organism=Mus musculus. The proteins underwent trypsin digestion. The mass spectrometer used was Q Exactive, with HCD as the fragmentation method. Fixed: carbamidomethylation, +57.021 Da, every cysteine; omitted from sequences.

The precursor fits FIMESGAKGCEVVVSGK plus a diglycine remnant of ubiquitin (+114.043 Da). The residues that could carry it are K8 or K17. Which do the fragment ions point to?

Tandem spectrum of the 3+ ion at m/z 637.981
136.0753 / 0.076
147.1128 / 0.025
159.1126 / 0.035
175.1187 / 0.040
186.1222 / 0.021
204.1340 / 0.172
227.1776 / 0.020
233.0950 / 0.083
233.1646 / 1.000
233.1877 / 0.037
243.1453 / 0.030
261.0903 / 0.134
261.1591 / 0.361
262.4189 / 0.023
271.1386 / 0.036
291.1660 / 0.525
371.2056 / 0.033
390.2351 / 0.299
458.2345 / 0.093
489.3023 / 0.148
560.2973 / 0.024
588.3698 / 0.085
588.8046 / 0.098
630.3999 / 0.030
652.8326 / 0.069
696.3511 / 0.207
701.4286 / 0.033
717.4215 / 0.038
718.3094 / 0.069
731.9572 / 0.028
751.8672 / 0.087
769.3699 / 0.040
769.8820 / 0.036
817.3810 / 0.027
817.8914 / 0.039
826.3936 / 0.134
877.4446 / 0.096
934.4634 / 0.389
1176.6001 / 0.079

K8 is the site: FIMESGAK(gg)GCEVVVSGK. ion(s): y3 at 291.1660, y4 at 390.2351 and y9 at 934.4634 | fits: K8 | does not fit: K17.

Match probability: 99%
Assignments: {"147.1128": "y1", "186.1222": "y2-H2O", "204.1340": "y2", "233.0950": "int. ME-CO", "233.1646": "a2", "261.0903": "int. ME", "261.1591": "b2", "291.1660": "y3", "371.2056": "int. GAK(gg)", "390.2351": "y4", "458.2345": "int. SGAK(gg)", "489.3023": "y5", "588.3698": "y6", "588.8046": "y10²⁺", "652.8326": "y12²⁺", "696.3511": "y13²⁺", "751.8672": "y14-H2O²⁺", "817.3810": "y15-H2O²⁺", "826.3936": "y15²⁺", "877.4446": "y8", "934.4634": "y9", "1176.6001": "y10"}